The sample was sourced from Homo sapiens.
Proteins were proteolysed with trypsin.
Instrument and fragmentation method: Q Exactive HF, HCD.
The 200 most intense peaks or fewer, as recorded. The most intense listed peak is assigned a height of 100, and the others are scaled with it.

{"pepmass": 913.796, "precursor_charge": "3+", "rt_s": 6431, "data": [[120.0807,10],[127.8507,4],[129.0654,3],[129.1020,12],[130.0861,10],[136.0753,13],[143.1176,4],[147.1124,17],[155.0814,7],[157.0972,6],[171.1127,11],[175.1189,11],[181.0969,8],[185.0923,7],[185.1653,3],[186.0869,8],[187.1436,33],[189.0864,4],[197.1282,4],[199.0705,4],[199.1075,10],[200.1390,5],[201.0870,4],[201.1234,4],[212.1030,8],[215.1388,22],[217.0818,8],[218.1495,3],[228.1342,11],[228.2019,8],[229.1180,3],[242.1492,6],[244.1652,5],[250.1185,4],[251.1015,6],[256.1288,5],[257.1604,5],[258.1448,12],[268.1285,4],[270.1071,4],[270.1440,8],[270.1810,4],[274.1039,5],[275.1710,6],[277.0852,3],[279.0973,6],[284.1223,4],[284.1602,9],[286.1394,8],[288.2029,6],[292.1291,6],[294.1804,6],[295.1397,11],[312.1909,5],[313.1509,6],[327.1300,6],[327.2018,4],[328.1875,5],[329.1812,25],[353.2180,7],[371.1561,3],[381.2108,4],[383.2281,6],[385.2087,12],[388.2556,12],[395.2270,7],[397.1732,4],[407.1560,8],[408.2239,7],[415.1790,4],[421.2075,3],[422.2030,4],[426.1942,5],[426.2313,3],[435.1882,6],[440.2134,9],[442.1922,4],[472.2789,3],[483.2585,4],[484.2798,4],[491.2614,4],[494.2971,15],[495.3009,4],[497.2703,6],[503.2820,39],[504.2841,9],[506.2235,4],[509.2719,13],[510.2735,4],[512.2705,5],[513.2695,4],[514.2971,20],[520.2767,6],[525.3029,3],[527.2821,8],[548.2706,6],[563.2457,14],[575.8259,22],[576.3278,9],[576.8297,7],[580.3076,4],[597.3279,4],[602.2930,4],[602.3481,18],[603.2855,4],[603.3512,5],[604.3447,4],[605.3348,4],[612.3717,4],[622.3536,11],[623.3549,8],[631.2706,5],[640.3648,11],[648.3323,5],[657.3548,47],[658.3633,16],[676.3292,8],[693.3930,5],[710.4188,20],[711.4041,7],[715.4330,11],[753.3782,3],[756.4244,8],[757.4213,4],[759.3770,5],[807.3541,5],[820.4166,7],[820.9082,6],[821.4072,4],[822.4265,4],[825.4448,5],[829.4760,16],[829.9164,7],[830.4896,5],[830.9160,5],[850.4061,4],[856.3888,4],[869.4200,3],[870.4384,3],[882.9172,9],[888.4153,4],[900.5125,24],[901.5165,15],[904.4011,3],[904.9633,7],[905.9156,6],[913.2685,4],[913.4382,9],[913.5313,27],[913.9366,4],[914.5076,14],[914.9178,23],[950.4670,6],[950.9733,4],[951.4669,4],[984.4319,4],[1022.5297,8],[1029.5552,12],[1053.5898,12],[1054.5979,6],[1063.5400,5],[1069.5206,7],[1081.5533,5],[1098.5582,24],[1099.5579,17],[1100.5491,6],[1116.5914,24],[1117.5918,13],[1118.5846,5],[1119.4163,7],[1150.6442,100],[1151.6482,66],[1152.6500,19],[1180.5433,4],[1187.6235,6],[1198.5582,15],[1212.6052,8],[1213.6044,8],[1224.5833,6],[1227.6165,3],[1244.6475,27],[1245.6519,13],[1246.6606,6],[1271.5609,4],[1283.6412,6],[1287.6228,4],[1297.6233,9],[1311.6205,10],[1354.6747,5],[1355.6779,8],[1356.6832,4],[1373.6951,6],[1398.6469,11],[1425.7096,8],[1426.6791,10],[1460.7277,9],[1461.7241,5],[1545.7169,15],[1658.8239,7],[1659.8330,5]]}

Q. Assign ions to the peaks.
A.
* 129.1020 = y1-18
* 130.0861 = y1-17
* 147.1124 = y1
* 187.1436 = a2
* 197.1282 = b2-18
* 215.1388 = b2
* 257.1604 = y2-18
* 258.1448 = y2-17
* 268.1285 = internal SPT-18
* 274.1039 = internal SEG
* 275.1710 = y2
* 284.1223 = internal EGP
* 286.1394 = internal SPT
* 294.1804 = internal PTI-18
* 295.1397 = internal NPT-18
* 312.1909 = internal PTI
* 313.1509 = internal NPT
* 327.2018 = internal NLV
* 328.1875 = internal LVD
* 329.1812 = b3
* 371.1561 = internal EGPS
* 383.2281 = internal PTIA
* 388.2556 = y3
* 408.2239 = b4-18
* 415.1790 = internal PTSE
* 426.2313 = b4
* 503.2820 = y4
* 504.2841 = y4 isotope
* 509.2719 = b5-18
* 510.2735 = b5-18 isotope
* 512.2705 = internal PTIAE
* 527.2821 = b5
* 602.3481 = y5
* 603.3512 = y5 isotope
* 612.3717 = a6
* 622.3536 = b6-18
* 623.3549 = b6-18 isotope
* 640.3648 = b6
* 693.3930 = b7-18
* 711.4041 = b7
* 715.4330 = y6
* 820.9082 = y16-18^2+
* 821.4072 = y16-18^2+ isotope
* 822.4265 = b8-18
* 829.4760 = y7
* 829.9164 = y16^2+
* 900.5125 = y8
* 901.5165 = y8 isotope
* 950.4670 = y19^2+
* 950.9733 = y19^2+ isotope
* 951.4669 = y19^2+ 2nd isotope
* 1029.5552 = y9
* 1063.5400 = b11-18
* 1081.5533 = b11
* 1116.5914 = y10
* 1117.5918 = y10 isotope
* 1187.6235 = y11
* 1227.6165 = y12-17
* 1244.6475 = y12
* 1245.6519 = y12 isotope
* 1246.6606 = y12 2nd isotope
* 1355.6779 = y13-18
* 1356.6832 = y13-18 isotope
* 1373.6951 = y13
* 1460.7277 = y14
* 1461.7241 = y14 isotope
* 1658.8239 = y16
* 1659.8330 = y16 isotope

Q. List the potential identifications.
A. TINPTIAEGPSPTSEGASEANLVDLQK
Confidence in the match: 99%

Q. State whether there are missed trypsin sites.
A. None present.

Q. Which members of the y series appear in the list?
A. y1, y2, y3, y4, y5, y6, y7, y8, y9, y10, y11, y12, y13, y14, y16 and y19.